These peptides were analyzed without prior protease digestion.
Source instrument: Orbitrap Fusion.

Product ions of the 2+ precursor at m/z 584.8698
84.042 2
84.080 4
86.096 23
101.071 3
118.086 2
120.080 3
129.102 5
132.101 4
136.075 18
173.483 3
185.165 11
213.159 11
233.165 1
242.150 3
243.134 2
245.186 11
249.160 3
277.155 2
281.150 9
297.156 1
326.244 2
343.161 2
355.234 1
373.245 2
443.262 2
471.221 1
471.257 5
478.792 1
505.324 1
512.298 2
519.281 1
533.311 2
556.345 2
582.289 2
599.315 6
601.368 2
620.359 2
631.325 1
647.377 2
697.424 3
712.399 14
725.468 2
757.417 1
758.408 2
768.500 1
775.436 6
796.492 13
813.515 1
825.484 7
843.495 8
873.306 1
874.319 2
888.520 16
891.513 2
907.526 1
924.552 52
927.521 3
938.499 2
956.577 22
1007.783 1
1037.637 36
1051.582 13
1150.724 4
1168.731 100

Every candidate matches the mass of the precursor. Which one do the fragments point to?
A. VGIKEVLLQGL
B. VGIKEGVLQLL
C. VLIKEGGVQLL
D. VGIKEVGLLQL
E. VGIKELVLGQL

Option C: VLIKEGGVQLL. Matched b and y ions by option: 2 for A, 6 for B, 12 for C, 4 for D and 2 for E.

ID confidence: 0.99
Labelled peaks:
132.10 y1 +L
245.19 y2 +L
373.25 y3 +Q
843.50 y8
956.58 y9 +I
478.79 y9²⁺
213.16 b2 +VL
326.24 b3 +I
697.42 b7
796.49 b8 +V
924.55 b9 +Q
1037.64 b10 +L
355.23 y3-H2O
825.48 y8-H2O
907.53 b9-NH3
185.17 a2
768.50 a8
1168.73 precursor
343.16 internal EGGV
84.08 imm K-NH3
86.10 imm L/I
101.07 imm Q
Apparently also in the isolation window: LQKYIEIYV [z=2] - y1 118.09, b2 242.15, y2 281.15, b4 533.31, b6 775.44, b7 888.52, y7 927.52, b8 1051.58